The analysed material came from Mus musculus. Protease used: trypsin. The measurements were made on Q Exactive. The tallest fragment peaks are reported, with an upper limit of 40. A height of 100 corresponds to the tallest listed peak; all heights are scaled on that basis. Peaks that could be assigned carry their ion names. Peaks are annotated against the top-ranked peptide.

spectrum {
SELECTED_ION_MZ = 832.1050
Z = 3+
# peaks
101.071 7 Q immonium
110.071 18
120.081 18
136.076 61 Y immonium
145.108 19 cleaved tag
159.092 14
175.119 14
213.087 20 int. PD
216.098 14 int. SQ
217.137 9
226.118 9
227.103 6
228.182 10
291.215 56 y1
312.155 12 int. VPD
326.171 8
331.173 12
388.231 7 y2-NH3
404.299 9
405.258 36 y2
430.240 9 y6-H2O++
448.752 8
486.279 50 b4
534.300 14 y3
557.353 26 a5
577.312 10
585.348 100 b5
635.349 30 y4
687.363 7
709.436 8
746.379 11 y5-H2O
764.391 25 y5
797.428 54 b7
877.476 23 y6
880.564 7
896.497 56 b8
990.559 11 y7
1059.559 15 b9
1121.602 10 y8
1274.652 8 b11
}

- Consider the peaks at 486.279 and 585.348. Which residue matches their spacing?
  The interval measures 99.069 and matches valine (V), residue mass 99.068.

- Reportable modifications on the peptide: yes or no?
  Yes: an iTRAQ 4-plex tag on the N-terminus and an iTRAQ 4-plex tag on K20.

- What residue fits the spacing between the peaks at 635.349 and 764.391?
  The two peaks differ by 129.042; this matches glutamate (E), residue mass 129.043.

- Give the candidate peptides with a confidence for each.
  1. (itraq4)-GLGNVPDVYSQVMLLETENK(itraq4), 0.99

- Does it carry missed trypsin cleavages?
  No missed cleavages.